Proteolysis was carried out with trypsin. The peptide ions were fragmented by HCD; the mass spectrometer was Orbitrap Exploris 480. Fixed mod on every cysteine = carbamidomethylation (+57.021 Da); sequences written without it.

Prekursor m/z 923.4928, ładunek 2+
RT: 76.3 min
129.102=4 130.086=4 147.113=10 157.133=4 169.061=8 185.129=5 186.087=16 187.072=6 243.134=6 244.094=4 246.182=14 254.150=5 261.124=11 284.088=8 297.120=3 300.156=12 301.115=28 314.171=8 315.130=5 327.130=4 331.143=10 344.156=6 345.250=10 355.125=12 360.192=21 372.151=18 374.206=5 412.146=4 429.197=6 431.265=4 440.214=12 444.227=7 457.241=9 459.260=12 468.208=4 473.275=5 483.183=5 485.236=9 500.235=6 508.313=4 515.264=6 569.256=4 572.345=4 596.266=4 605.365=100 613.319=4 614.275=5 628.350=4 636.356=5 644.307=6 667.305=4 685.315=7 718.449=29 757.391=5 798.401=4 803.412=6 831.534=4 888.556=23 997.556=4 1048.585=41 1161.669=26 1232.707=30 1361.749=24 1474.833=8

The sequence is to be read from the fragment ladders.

The precursor at m/z 923.4928, charge 2+, has a neutral mass of 1844.971 Da.

Here is the y series, read from the C-terminus and starting from water plus a proton (19.018):
y1 147.113: +128.095 = K
y2 246.182: +99.069 = V
y3 345.250: +99.068 = V
y4 508.313: +163.063 = Y
y5 605.365: +97.052 = P
y6 718.449: +113.084 = L/I
y7 831.534: +113.085 = L/I
y8 888.556: +57.022 = G
y9 1048.585: +160.029 = C(+57.02)
y10 1161.669: +113.084 = L/I
y11 1232.707: +71.038 = A
y12 1361.749: +129.042 = E
y13 1474.833: +113.084 = L/I
Gap between the last y ion and the whole peptide (MH+): 371.15 = residues left unassigned

b ladder (N-terminus first), start = proton (1.007):
b2 186.087: +185.080 = a gap consistent with A + N, or G + Q
b3 301.115: +115.028 = D
b4 372.151: +71.036 = A
b5 485.236: +113.085 = L/I
b6 614.275: +129.039 = E
b7 685.315: +71.040 = A
b8 798.401: +113.086 = L/I

That gives [185.080]DALEALCGLLPYVVK; these steps do not settle the rest. L is written for L/I.

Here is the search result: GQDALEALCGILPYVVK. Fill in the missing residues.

Gap 185.080 -> GQ (185.080)
Its calculated mass is 1844.971 Da, and the precursor gives 1844.971.

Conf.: 99%
Peak identities:
- 605.365: y5+
- 1048.585: y9+
- 1232.707: y11+
- 718.449: y6+
- 301.115: b3+
- 1161.669: y10+
- 1361.749: y12+
- 888.556: y8+
- 360.192: int PYV
- 372.151: b4+
- 186.087: b2+
- 246.182: y2+
- 459.260: int PYVV
- 355.125: b4-NH3+
- 300.156: int DAL
- 261.124: int PY
- 147.113: y1+
- 331.143: int LCG
- 345.250: y3+
- 457.241: a5+
- 485.236: b5+
- 284.088: b3-NH3+
- 1474.833: y13+
- 314.171: int ALE
- 169.061: b2-NH3+
- 444.227: int LCGI
- 685.315: b7+
- 187.072: int DA
- 344.156: a4+
- 429.197: int DALE
- 243.134: int LE
- 614.275: b6+
- 185.129: int AL
- 374.206: int LPY
- 315.130: int QDA
- 473.275: int LPYV
- 508.313: y4+
- 129.102: y1-H2O+
- 244.094: int QD
- 596.266: b6-H2O+
- 667.305: b7-H2O+
- 130.086: y1-NH3+
- 468.208: b5-NH3+
- 798.401: b8+
- 157.133: int AL-CO
- 831.534: y7+